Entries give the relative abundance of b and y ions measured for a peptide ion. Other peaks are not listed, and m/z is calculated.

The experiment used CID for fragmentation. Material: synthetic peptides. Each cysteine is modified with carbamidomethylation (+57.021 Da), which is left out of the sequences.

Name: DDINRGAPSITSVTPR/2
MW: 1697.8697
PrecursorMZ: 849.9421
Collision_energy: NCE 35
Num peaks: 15
559.32 1 y5
614.29 3 b5
621.35 1 y12^2
660.37 2 y6
678.37 2 y13^2
714.36 2 b14^2
734.92 100 y14^2
742.35 4 b7
792.43 63 y15^2
957.54 13 y9
1028.57 2 y10
1039.52 2 b10
1085.59 13 y11
1326.66 2 b13
1427.71 3 b14

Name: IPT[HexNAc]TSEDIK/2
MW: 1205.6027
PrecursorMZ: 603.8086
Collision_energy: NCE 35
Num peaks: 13
211.14 3 b2
260.20 67 y2
375.22 2 y3
504.27 3 y4
515.27 4 b3
547.27 58 y8^2
591.30 4 y5
692.35 9 y6
832.39 2 b6
947.42 100 b7
996.47 10 y7
1060.50 4 b8
1093.53 4 y8

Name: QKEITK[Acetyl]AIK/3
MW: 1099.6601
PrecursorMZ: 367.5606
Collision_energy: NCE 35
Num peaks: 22
129.08 14 b2^2
147.11 34 y1
166.12 6 y3^2
251.17 18 y4^2
257.16 2 b2
260.20 41 y2
300.67 16 b5^2
301.70 51 y5^2
331.23 83 y3
358.24 11 y6^2
386.20 14 b3
421.24 10 b7^2
422.76 2 y7^2
477.78 24 b8^2
486.81 25 y8^2
499.29 6 b4
501.34 100 y4
600.34 8 b5
602.39 27 y5
715.47 3 y6
841.48 4 b7
844.51 3 y7

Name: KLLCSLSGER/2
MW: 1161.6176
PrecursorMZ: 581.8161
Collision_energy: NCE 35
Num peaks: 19
175.12 4 y1
242.19 6 b2
355.27 7 b3
361.18 7 y3
404.68 1 y7^2
448.22 17 y4
461.23 1 y8^2
515.30 4 b4
517.77 3 y9^2
561.30 11 y5
602.33 1 b5
648.33 37 y6
715.42 5 b6
802.45 3 b7
808.36 68 y7
859.47 1 b8
921.45 100 y8
988.51 9 b9
1034.53 59 y9

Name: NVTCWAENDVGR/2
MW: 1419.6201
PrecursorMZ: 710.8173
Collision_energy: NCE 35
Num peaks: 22
214.12 8 b2
232.14 19 y2
315.17 7 b3
331.21 11 y3
446.24 16 y4
475.20 7 b4
553.74 7 y9^2
560.28 36 y5
604.26 100 y10^2
653.80 9 y11^2
661.28 21 b5
689.32 53 y6
732.31 18 b6
760.36 74 y7
861.36 15 b7
946.44 68 y8
975.40 7 b8
1090.43 11 b9
1106.47 50 y9
1189.49 27 b10
1207.52 90 y10
1246.52 6 b11

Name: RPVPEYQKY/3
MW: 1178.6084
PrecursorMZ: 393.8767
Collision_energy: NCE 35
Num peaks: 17
182.08 12 y1
219.62 7 y3^2
225.64 7 b4^2
254.16 84 b2
290.17 8 b5^2
301.15 20 y4^2
310.18 3 y2
353.23 29 b3
371.70 10 b6^2
414.20 28 y6^2
435.73 5 b7^2
438.23 18 y3
463.73 100 y7^2
499.77 10 b8^2
579.32 16 b5
601.30 28 y4
730.34 4 y5

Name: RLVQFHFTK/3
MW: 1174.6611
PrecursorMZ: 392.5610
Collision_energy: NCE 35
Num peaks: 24
135.60 6 b2^2
147.11 43 y1
185.13 11 b3^2
198.12 2 y3^2
248.16 12 y2
249.16 12 b4^2
266.65 29 y4^2
270.19 22 b2
322.70 8 b5^2
340.18 18 y5^2
369.26 61 b3
395.23 4 y3
404.21 10 y6^2
453.75 2 y7^2
464.76 48 b7^2
497.32 63 b4
510.29 17 y8^2
515.29 100 b8^2
532.29 51 y4
644.39 46 b5
679.36 26 y5
781.45 7 b6
807.41 2 y6
906.48 1 y7

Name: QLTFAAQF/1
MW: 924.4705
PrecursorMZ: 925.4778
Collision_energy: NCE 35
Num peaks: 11
294.14 4 y2
343.20 1 b3
365.18 4 y3
436.22 6 y4
490.27 3 b4
561.30 22 b5
583.29 25 y5
632.34 57 b6
684.34 29 y6
760.40 100 b7
797.42 1 y7

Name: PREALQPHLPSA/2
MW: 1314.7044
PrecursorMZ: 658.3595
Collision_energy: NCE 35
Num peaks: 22
254.16 1 b2
274.14 43 y3
348.20 5 b6^2
387.22 9 y4
396.72 2 b7^2
431.74 2 y8^2
454.24 2 b4
465.25 66 b8^2
467.26 2 y9^2
521.79 63 b9^2
524.28 3 y5
567.32 6 b5
570.32 9 b10^2
609.83 2 y11^2
613.84 46 b11^2
621.34 36 y6
695.38 52 b6
749.39 2 y7
792.44 3 b7
929.50 17 b8
1042.58 100 b9
1062.56 2 y10

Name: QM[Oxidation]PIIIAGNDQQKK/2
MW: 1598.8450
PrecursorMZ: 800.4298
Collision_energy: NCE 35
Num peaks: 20
276.10 4 b2
444.73 4 y8^2
486.24 2 b4
531.32 9 y4
557.81 4 y10^2
599.32 4 b5
646.35 2 y5
662.88 38 y12^2
712.41 7 b6
727.38 4 b13^2
736.40 9 y13^2
760.39 100 y6
783.44 21 b7
817.42 18 y7
888.45 30 y8
1001.54 29 y9
1069.53 4 b10
1114.62 14 y10
1324.76 23 y12
1325.65 14 b12

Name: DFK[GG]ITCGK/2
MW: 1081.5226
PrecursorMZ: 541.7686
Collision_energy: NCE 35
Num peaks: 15
204.13 5 y2
263.10 6 b2
364.16 19 y3
410.72 66 y6^2
440.21 4 b6^2
465.21 55 y4
468.72 10 b7^2
484.26 100 y7^2
505.24 64 b3
578.30 74 y5
618.32 23 b4
719.37 10 b5
820.43 26 y6
879.40 7 b6
936.42 8 b7

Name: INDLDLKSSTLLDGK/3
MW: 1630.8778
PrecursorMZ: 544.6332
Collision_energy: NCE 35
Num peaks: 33
204.13 15 y2
228.13 1 b2
273.17 1 y5^2
319.16 12 y3
323.69 3 y6^2
343.16 2 b3
367.21 2 y7^2
406.73 10 b7^2
410.72 5 y8^2
432.25 31 y4
450.25 5 b8^2
456.25 2 b4
474.77 2 y9^2
493.76 4 b9^2
531.31 14 y10^2
571.27 9 b5
588.83 9 y11^2
600.83 4 b11^2
645.37 16 y12^2
646.38 43 y6
657.37 6 b12^2
684.36 16 b6
702.88 100 y13^2
714.88 22 b13^2
733.41 15 y7
743.39 4 b14^2
759.90 83 y14^2
812.45 9 b7
820.44 28 y8
899.48 4 b8
986.52 2 b9
1087.56 3 b10
1200.65 2 b11

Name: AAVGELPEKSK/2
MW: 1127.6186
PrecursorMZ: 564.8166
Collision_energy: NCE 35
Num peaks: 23
234.14 5 y2
242.15 7 b3
294.67 1 y5^2
299.17 4 b4
351.21 2 y6^2
362.24 9 y3
415.73 3 y7^2
428.21 19 b5
444.25 20 y8^2
448.25 2 b9^2
491.28 9 y4
493.78 100 y9^2
529.30 22 y10^2
541.30 17 b6
588.34 60 y5
638.35 3 b7
701.42 31 y6
767.39 7 b8
830.46 15 y7
887.48 57 y8
895.49 3 b9
982.52 14 b10
986.55 9 y9